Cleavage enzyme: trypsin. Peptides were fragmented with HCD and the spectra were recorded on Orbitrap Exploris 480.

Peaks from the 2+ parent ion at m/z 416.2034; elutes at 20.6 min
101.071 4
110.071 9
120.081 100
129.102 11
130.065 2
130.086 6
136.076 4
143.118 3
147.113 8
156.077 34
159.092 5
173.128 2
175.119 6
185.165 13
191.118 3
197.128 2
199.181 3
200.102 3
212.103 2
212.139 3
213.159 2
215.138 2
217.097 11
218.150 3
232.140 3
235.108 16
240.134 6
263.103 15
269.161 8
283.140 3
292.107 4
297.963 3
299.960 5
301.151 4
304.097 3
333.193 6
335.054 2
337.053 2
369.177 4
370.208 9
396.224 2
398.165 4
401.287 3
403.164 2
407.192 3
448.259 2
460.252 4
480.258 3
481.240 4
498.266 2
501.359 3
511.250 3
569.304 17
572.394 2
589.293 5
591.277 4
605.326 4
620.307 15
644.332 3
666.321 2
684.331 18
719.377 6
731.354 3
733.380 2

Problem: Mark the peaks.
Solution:
120.08: imm(F)
156.08: y1
684.33: y6
569.30: y5
235.11: a2
263.10: b2
370.21: y3
110.07: imm(H)
269.16: y2
301.15: int(AQT)
481.24: y4-NH3
101.07: imm(Q)
283.14: int(AQT-H2O)
200.10: int(AQ)
480.26: y4-H2O
666.32: y6-H2O
197.13: int(TL-H2O)
215.14: int(TL)
498.27: y4

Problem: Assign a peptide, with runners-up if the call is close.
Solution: FDAQTLH
Confidence: very high
Competing matches: none

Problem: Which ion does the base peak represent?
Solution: m/z 120.081, ion imm(F), the immonium ion of phenylalanine.

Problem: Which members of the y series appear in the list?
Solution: y1, y2, y3, y4, y5 and y6.

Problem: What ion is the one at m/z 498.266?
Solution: The ion observed at m/z 498.266 is y4. It represents the last 4 residues (QTLH), charge 1+.

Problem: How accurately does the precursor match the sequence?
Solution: Since the calculated m/z is 416.2034, the error works out to 0.0 ppm.